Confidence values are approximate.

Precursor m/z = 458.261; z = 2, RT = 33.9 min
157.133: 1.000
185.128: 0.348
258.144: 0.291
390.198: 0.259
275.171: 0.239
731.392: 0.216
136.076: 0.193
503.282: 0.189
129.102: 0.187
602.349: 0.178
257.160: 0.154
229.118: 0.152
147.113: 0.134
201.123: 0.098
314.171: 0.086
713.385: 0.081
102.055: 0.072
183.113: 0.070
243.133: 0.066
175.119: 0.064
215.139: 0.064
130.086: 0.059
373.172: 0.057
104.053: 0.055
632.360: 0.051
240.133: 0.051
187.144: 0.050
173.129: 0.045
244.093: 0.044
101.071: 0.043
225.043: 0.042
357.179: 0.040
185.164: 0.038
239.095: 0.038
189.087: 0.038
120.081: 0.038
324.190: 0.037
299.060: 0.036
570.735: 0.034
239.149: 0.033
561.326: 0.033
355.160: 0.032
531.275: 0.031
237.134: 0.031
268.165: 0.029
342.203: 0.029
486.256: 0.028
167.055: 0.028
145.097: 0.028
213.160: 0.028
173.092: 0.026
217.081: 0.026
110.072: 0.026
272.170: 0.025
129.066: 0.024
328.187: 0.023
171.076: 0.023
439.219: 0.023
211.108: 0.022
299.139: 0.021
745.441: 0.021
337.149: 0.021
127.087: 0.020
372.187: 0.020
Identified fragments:
y1	147.113
y2	275.171
y3	390.198
y4	503.282
y5	602.349
y6	731.392
b2	185.128
b3	314.171
y1-H2O	129.102
y1-NH3	130.086
y2-H2O	257.160
y2-NH3	258.144
y3-H2O	372.187
y3-NH3	373.172
y4-NH3	486.256
y6-H2O	713.385
a2	157.133
internal VI-CO	185.164
internal EV-CO	201.123
internal EV-H2O	211.108
internal VI	213.160
internal LE-CO	215.139
internal EV	229.118
internal LE	243.133
internal DQ	244.093
internal LEV-H2O	324.190
internal VID	328.187
internal LEV	342.203
internal IDQ	357.179
immonium Q	101.071
immonium E	102.055
Top hit: ALEVIDQK (prob. 99%)
Modified residues: none
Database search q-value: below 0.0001
Stretches of unproven order: A1-L2

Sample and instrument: Organism(s): Drosophila melanogaster. Protein cleavage by trypsin. These are HCD spectra acquired on Q Exactive.